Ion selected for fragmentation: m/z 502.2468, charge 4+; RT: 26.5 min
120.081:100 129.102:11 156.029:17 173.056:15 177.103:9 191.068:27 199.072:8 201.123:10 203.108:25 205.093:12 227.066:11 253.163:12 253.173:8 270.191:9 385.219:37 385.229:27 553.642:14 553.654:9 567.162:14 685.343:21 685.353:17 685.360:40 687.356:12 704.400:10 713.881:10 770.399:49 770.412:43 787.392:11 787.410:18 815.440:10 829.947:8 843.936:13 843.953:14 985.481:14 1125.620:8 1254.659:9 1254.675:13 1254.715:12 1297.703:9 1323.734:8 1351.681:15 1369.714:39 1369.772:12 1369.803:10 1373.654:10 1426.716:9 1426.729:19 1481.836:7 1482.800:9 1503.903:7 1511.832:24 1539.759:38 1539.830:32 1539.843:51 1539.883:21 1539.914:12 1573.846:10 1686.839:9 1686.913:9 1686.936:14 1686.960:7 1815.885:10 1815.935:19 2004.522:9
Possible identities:
1) LRDYRKFFQDIGFEDG - near certain
Formula: C92H132N24O27 | Theoretical neutral mass: 2004.9694 Da | Mass error: -5.6 ppm | Share of listed intensity explained: 41% | Cleavages seen: 9 of 15 | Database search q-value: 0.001 | Protein match: Lysosomal phospholipase A and acyltransferase (PLA2G15, Q8NCC3) | Protein positions: 292-307 | Precursor neutral mass: 2004.958 Da
Marked peaks: immonium F at 120.081 | b12++ at 770.412 | b10 at 1369.714 | b3 at 385.219 | b12 at 1539.830 | y2 at 191.068 | a12 at 1511.832 | b14 at 1815.935 | b10++ at 685.353 | b10-H2O at 1351.681 | y2-H2O at 173.056 | b13++ at 843.936 | b9 at 1254.675 | b5-NH3 at 687.356 | b2-NH3 at 253.163 | b5 at 704.400 | b6-NH3 at 815.440 | b11 at 1482.800 | b2 at 270.191 | b13 at 1686.839

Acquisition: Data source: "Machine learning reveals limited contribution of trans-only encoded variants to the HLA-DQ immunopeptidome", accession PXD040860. The sample was taken from Homo sapiens. The sample: run type: fraction series; strain: IHW09004; material: HLA-homozygous B lymphoblastoid cells; medium: RPMI with 15% fetal bovine serum and sodium pyruvate; extract: HLA-DQ-bound peptides (SPVL3 antibody affinity eluate); fraction: RP-HPLC fraction 24. No digest: the peptides were measured without adding a protease. The peptides were measured on TripleTOF 5600.